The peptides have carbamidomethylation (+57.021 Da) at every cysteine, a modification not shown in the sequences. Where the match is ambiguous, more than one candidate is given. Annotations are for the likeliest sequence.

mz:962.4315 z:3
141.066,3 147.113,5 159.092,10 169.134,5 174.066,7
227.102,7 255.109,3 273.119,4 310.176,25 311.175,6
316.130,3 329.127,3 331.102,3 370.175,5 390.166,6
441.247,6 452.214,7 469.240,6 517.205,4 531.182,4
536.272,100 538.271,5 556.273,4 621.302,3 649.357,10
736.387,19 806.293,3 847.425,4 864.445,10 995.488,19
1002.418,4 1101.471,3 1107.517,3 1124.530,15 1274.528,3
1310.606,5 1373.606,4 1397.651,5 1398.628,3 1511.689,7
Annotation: 147.11 y1 +K, 310.18 y2 +Y, 536.27 y4 +PE, 649.36 y5 +L, 736.39 y6 +S, 864.45 y7 +Q, 995.49 y8 +M, 1124.53 y9 +E, 1310.61 y10 +W, 1397.65 y11 +S, 1511.69 y12 +N, 273.12 b3 +GTN, 370.18 b4 +P, 469.24 b5 +V, 556.27 b6 +S, 847.43 y7-17, 141.07 b2-18, 255.11 b3-18, 452.21 b5-17, 441.25 a5, 227.10 int PE, 316.13 int WE, 390.17 int PEY, 517.21 int NSWE, 159.09 W immonium
Rank 1: GTNPVSTSW[Oxidation]EEAVNSWEMQSLPEYK, 99%
Modifications: oxidation on W9; Chemical formula: C126H185N31O45S; Precursor error: -4.7 ppm; From protein: Insulin-like peptide INSL6 (INSL6, Q9Y581); Position in protein: 93-117; Organism: Homo sapiens

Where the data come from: Taxon: Homo sapiens. The digestion used trypsin. Note that fragmentation was by HCD.